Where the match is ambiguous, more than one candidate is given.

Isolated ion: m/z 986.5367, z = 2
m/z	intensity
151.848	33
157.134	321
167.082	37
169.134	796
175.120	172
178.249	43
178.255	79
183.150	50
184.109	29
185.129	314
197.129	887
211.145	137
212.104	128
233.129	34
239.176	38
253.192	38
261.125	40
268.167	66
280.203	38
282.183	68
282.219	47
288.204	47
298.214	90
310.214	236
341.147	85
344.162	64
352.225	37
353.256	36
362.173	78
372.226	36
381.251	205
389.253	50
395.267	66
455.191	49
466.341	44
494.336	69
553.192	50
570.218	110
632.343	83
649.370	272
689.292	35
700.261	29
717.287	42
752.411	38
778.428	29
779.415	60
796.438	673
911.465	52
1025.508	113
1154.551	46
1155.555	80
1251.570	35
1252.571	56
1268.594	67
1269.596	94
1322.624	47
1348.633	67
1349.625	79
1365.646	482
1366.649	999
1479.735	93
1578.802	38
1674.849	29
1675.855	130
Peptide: ALLPVIPNENDFPYTIR - 0.99
Modifications: none; Chemical formula: C92H142N22O26; Theoretical neutral mass: 1971.0466 Da; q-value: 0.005; Source protein: Polyribonucleotide nucleotidyltransferase (pnp, B8FR00); Protein positions: 415-431; Species: Desulfitobacterium hafniense; Neutral mass: 1971.059 Da
Matched peaks: 175.120: y1, 288.204: y2, 389.253: y3, 649.370: y5, 796.438: y6, 911.465: y7, 1025.508: y8, 1154.551: y9, 1268.594: y10, 1365.646: y11, 1674.849: y14, 185.129: b2, 298.214: b3, 395.267: b4, 494.336: b5, 372.226: y3-NH3, 632.343: y5-NH3, 778.428: y6-H2O, 779.415: y6-NH3, 1251.570: y10-NH3, 1348.633: y11-NH3, 280.203: b3-H2O, 157.134: a2, 466.341: a5, 310.214: int. LPV, 341.147: int. PNE, 344.162: int. PYT-H2O, 362.173: int. PYT, 455.191: int. PNEN, 570.218: int. PNEND, 717.287: int. PNENDF, 1269.596: y10 13C

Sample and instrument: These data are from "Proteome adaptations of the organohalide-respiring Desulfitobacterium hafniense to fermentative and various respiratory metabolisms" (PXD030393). Organism: Desulfitobacterium hafniense DCB-2. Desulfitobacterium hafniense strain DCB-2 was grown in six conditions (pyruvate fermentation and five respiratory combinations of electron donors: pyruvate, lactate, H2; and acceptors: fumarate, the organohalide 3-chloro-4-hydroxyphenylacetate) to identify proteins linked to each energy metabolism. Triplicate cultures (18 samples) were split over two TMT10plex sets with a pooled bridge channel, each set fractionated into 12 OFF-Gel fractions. Recorded for this sample: strain: DCB-2; material: cells; extract: OFF-Gel peptide fraction; fraction: 02. Digestion enzyme: trypsin. Instrument used: Orbitrap Fusion Lumos. Fragmentation used: HCD.